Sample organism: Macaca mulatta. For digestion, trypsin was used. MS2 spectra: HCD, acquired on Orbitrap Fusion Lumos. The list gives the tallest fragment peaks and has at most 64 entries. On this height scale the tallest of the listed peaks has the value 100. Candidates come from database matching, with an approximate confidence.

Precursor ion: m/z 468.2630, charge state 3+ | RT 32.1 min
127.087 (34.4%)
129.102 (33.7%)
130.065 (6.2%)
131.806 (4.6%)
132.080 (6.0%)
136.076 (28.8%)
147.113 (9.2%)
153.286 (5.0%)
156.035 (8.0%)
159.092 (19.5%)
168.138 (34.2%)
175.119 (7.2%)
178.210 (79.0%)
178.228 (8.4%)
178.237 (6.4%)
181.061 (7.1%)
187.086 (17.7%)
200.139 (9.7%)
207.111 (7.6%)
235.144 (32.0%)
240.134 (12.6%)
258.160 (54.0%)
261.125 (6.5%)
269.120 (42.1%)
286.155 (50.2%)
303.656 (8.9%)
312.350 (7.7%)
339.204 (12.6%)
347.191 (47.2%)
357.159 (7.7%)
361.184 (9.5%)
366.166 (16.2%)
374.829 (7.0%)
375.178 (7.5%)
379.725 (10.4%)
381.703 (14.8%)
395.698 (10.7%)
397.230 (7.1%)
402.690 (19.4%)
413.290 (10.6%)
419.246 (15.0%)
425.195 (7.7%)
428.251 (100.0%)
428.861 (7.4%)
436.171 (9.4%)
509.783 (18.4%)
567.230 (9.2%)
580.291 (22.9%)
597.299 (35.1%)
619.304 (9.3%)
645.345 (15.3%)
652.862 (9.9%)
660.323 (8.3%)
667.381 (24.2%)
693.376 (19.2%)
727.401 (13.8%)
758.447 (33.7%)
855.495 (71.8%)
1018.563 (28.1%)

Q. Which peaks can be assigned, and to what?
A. y1 +K (147.113), y6 (758.447), y6++ (379.725), y7 +P (855.495), y7++ (428.251), y8 +Y (1018.563), y8++ (509.783), b2 +VW (286.155), b5 +VYP (645.345), y1-H2O (129.102), y7-H2O++ (419.246), a2 (258.160), imm(Y) (136.076), imm(W) (159.092)

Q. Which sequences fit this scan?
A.
* VWVYPPEKKEK (0.99)

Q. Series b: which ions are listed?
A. b2 and b5.

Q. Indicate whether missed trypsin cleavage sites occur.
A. The chain stayed uncut after K8 and K9, which makes 2.

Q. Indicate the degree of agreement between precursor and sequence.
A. The deviation from the calculated m/z of 468.2625 is +1.1 ppm.

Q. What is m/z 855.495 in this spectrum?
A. The ion at m/z 855.495 is y7, corresponding to the last 7 residues (PPEKKEK), charge 1+.